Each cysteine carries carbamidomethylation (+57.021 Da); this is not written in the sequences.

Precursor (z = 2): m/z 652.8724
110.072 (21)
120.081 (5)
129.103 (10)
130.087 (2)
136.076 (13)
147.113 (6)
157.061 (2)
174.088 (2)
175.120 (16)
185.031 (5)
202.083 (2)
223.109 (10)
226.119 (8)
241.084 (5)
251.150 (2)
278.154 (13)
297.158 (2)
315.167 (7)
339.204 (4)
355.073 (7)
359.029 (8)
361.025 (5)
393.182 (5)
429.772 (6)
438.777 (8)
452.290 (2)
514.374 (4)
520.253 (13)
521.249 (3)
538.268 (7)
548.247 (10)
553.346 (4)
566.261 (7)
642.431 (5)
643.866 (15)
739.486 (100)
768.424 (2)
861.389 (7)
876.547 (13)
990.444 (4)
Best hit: EEGLHPQIIIR (99%)
Modifications: none
Formula: C58H97N17O17
Theoretical neutral mass: 1303.7248 Da
Precursor mass error: +4.1 ppm
Share of listed intensity explained: 61%
Cleavages seen: 5 of 10
Protein's organism: Homo sapiens
Measured neutral mass: 1303.730 Da
Order not shown by the fragments: E1-L4
Marked peaks: 110.072: H immonium; 175.120: y1; 226.119: int(PQ); 241.084: b2-H2O; 251.150: int(LH); 339.204: int(PQI); 438.777: y7++; 452.290: int(PQII); 514.374: y4; 538.268: a5; 548.247: b5-H2O; 566.261: b5; 642.431: y5; 643.866: parent-H2O++; 739.486: y6; 876.547: y7

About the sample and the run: The sample analysed here came from Homo sapiens. Fragmentation technique: HCD.